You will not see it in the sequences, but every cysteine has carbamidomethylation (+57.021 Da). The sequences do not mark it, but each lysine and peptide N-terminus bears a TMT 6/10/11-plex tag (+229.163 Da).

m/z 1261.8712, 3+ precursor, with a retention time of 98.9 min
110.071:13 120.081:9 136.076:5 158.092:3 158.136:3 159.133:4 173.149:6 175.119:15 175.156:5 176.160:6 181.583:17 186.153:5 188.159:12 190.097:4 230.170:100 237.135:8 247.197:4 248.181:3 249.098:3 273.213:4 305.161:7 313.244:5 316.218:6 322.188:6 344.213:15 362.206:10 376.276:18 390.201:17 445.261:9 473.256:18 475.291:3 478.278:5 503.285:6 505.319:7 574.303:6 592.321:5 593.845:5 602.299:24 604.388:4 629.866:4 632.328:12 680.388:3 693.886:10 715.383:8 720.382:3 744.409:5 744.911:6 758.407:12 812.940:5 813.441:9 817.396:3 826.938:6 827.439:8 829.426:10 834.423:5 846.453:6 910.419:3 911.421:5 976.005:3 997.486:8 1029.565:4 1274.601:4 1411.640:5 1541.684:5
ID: NEEINKAEEHVT(+79.97)DES(+79.97)S(+79.97)FEYNQNGVFR, strong
Chemical formula: C147[13C]8H236N39[15N]2O63P3
Calculated monoisotopic mass: 3782.5946 Da
Mass error: -0.7 ppm
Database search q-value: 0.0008
Protein match: Calcium-dependent protein kinase 7 (PF3D7_1123100, Q8IID2)
Observed mass: 3782.592 Da
Residues whose order the peaks leave open: A7-E8, V11-E18, G23-V24
Marked peaks: 230.170 (tag ion), 602.299 (b(3)), 473.256 (b(2)), 175.119 (y(1)), 344.213 (b(1)), 110.071 (immonium H), 758.407 (b(9)++), 829.426 (b(5)), 693.886 (b(8)++), 120.081 (immonium F), 445.261 (a(2)), 827.439 (b(10)++ M+1), 997.486 (y(8)), 715.383 (b(4)), 305.161 (y(2)-NH3), 826.938 (b(10)++), 574.303 (a(3)), 322.188 (y(2)), 316.218 (a(1)), 136.076 (immonium Y), 834.423 (y(7)), 478.278 (y(4)), 593.845 (b(6)++), 592.321 (y(5)), 158.092 (y(1)-NH3), 817.396 (y(7)-NH3), 720.382 (y(6))

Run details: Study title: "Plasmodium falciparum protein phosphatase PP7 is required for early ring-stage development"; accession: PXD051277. Sample species: Plasmodium falciparum 3D7. Sample details: strain: 3D7 DiCre PP7-HA:loxP; material: schizonts (saponin-lysed parasite pellet); medium: RPMI 1640 with Albumax II in human erythrocytes; extract: SMOAC phosphopeptide enrichment, basic reversed-phase fractionation; tmt channels: vehicle (DMSO) vs rapamycin-induced PP7 disruption, 5 each; fraction: fraction 4. Peptides were generated by digestion with trypsin. Fragmentation: HCD; instrument: Orbitrap Eclipse.